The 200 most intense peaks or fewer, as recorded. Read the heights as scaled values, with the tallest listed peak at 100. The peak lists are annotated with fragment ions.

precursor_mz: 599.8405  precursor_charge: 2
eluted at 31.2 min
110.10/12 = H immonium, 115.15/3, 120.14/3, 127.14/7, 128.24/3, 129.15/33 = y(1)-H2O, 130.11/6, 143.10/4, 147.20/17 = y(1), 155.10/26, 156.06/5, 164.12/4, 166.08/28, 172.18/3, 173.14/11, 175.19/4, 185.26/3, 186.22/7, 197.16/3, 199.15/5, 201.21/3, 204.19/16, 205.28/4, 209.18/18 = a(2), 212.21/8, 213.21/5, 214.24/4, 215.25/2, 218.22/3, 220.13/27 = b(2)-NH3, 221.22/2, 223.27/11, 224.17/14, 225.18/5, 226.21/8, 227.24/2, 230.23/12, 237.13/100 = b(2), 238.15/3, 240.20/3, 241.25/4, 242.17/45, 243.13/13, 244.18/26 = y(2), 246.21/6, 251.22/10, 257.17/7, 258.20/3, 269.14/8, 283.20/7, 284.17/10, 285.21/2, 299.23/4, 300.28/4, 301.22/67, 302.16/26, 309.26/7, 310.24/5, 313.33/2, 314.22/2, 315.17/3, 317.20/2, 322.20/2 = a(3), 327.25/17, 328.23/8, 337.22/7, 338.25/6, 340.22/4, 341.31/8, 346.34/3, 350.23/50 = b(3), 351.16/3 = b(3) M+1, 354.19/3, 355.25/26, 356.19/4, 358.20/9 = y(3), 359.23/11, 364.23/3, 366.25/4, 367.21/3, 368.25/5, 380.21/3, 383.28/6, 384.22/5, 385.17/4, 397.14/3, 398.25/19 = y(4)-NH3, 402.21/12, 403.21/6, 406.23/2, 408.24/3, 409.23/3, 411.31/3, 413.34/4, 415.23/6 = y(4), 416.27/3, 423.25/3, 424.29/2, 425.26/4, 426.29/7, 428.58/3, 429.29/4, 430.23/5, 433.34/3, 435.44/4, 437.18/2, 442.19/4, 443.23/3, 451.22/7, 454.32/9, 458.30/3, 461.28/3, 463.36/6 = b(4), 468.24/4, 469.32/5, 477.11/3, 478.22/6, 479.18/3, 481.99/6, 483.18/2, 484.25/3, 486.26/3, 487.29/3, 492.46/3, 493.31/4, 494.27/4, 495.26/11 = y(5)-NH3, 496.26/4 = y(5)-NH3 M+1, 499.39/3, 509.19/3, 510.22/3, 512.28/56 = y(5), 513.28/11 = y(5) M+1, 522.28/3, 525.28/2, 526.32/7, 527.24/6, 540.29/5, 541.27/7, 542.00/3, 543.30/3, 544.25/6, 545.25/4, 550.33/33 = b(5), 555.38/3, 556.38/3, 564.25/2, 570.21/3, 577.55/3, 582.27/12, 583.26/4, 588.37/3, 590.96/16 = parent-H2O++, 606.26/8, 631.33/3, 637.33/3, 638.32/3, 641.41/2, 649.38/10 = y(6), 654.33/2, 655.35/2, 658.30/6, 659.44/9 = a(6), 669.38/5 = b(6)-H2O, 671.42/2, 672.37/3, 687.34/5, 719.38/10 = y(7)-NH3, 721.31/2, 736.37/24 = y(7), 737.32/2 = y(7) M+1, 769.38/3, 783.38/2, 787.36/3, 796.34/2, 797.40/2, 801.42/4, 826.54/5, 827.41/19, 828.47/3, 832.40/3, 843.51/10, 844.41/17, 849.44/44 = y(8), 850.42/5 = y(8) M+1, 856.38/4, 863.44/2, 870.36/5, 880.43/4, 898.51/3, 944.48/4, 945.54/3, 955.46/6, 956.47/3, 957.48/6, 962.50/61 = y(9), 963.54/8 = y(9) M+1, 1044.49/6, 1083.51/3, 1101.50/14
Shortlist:
#1 VHIISHPGNPK [0.99]
Elemental formula: C54H87N17O14
Calculated mass: 1197.6618 Da
Error: +3.8 ppm
Observed mass: 1197.666 Da

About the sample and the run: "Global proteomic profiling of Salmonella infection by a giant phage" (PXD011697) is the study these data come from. Species sampled: Salmonella phage SPN3US. The sample: material: cells; medium: M9CA medium with glucose. Proteins were proteolysed with trypsin. The data come from Orbitrap Fusion Lumos. Low-resolution MS/MS; allow 0.5 m/z on fragment masses.